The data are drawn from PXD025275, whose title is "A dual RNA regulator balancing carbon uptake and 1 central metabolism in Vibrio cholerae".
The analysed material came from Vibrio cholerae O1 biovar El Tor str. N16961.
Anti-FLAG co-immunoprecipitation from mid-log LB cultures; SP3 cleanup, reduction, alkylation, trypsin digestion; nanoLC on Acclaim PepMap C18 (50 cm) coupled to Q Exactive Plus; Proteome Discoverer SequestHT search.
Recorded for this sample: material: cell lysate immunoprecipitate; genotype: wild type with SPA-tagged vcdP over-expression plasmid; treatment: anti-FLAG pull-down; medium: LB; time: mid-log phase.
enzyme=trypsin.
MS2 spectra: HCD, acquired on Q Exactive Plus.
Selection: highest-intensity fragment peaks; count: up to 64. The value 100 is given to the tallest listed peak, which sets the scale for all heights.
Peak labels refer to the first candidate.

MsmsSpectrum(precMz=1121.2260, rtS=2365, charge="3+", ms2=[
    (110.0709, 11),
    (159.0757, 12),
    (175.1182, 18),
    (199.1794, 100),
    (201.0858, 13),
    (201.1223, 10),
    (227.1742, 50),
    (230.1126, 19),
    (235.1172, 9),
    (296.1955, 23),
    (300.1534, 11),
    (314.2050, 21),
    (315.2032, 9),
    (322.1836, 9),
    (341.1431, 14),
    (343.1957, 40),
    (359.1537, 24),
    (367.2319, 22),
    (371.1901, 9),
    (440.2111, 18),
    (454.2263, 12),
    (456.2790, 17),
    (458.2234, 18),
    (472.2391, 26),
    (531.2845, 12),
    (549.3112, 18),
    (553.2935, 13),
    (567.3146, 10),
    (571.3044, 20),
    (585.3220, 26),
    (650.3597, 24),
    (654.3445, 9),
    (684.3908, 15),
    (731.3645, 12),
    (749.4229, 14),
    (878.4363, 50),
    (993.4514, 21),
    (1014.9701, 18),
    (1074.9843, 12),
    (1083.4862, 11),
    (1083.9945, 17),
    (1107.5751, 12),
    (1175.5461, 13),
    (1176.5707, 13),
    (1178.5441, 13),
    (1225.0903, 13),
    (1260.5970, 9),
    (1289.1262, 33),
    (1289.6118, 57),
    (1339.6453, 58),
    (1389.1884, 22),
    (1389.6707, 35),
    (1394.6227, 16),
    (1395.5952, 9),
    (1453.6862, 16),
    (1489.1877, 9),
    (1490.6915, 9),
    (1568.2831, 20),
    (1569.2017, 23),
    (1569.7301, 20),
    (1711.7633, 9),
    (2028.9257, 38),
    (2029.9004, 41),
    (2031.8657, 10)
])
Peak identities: 110.0709 imm(H) | 159.0757 internal SA | 175.1182 y1 | 199.1794 a2 | 201.0858 internal AE | 201.1223 internal IS | 227.1742 b2 | 230.1126 internal SAA | 235.1172 internal HP | 296.1955 b3-H2O | 300.1534 internal AEV | 314.2050 b3 | 322.1836 internal AIH | 343.1957 internal ISAA | 359.1537 internal SAAE | 367.2319 b4-H2O | 371.1901 internal AAEV | 456.2790 b5 | 531.2845 y4 | 567.3146 b6-H2O | 585.3220 b6 | 684.3908 b7 | 731.3645 y6 | 878.4363 y7 | 993.4514 y8 | 1014.9701 y18++ | 1074.9843 y19-NH3++ | 1083.4862 y19++ | 1083.9945 y19++ 13C | 1175.5461 y21++ | 1178.5441 y10 | 1225.0903 y22++ | 1260.5970 y23++ | 1289.1262 y24++ | 1339.6453 y25++ | 1389.1884 y26++ | 1394.6227 y12 | 1453.6862 y27++ | 1490.6915 y13-NH3 | 1568.2831 y30++ | 1711.7633 y15 | 2028.9257 y18
Ranked matches: {"IISAAEVTGAVAIHPGYGFLSENADFAEQVER": "very strong, 99%"}
Modifications: none; Chemical formula: C150H229N39O49; Precursor mass error: -1.9 ppm; Share of listed intensity explained: 68%; Backbone bonds with an ion: 19 of 31; Species: Vibrio cholerae; Measured neutral mass: 3360.656 Da; Residues whose order the peaks leave open: A12-I13, P15-Y17, G18-L20, S21-E22, N23-A24, A27-E28, Q29-E31